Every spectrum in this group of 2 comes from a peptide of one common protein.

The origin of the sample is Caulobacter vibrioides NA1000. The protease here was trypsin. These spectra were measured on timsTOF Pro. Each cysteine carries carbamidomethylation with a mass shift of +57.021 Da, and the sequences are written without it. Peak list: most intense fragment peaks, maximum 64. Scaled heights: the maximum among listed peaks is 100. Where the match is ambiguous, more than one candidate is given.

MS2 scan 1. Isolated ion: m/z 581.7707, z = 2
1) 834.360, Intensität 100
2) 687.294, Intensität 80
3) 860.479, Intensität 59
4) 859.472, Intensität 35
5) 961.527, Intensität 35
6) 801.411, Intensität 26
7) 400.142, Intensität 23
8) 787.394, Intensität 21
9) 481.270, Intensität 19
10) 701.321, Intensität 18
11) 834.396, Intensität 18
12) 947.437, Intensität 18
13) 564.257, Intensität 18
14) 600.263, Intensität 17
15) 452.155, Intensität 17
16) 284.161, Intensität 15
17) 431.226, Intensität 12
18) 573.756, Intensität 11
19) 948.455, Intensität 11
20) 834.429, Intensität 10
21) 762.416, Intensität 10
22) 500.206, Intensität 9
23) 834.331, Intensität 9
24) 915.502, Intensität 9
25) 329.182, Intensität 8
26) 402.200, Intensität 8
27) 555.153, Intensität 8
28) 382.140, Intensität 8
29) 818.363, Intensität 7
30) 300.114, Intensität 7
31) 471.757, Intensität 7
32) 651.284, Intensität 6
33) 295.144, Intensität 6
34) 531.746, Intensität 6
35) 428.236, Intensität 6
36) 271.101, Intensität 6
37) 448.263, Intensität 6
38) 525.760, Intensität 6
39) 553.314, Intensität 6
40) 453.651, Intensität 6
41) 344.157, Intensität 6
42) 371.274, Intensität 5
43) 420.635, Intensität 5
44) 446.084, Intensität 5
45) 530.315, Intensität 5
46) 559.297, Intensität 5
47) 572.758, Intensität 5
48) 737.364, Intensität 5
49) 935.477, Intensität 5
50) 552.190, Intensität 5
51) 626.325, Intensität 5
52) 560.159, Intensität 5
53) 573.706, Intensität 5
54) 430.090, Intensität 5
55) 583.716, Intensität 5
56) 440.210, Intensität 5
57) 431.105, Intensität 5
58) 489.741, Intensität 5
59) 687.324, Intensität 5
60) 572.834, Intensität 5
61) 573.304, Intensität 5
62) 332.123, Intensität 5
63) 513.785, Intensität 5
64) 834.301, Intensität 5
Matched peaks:
y7 834.360
y6 687.294
y3 400.142
y8 947.437
y5 600.263
b3 329.182
y3-H2O 382.140
y2 271.101
y6^2 344.157
precursor-H2O^2 572.758
Assignment: TNLFSTVEHD - 99%

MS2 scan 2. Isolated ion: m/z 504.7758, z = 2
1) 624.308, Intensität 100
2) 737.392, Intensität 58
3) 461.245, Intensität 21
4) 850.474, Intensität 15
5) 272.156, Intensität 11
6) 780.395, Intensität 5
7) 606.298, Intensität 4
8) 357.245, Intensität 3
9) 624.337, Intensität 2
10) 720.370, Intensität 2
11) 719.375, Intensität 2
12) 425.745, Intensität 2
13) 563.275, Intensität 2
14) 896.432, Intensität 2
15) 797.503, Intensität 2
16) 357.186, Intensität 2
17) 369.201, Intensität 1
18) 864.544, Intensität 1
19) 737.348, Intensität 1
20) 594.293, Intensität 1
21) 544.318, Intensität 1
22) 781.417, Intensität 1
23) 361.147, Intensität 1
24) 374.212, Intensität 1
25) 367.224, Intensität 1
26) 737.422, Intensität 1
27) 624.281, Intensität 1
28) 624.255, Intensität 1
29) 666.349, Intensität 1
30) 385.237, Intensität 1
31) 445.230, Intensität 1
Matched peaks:
y5 624.308
y6 737.392
y4 461.245
y7 850.474
b3 272.156
y5-H2O 606.298
a4 357.245
y6-NH3 720.370
y6-H2O 719.375
y7^2 425.745
y3-NH3 357.186
y6^2 369.201
y3 374.212
b4 385.237
Assignment: SALLYSQAR - 99%

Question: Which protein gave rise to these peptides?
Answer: TonB-dependent outer membrane receptor (CCNA_01034, A0A0H3C8G9).

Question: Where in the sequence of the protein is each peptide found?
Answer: TNLFSTVEHD (440-449), SALLYSQAR (559-567).

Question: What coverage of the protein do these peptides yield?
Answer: 19 of 1094 amino acid residues (2%).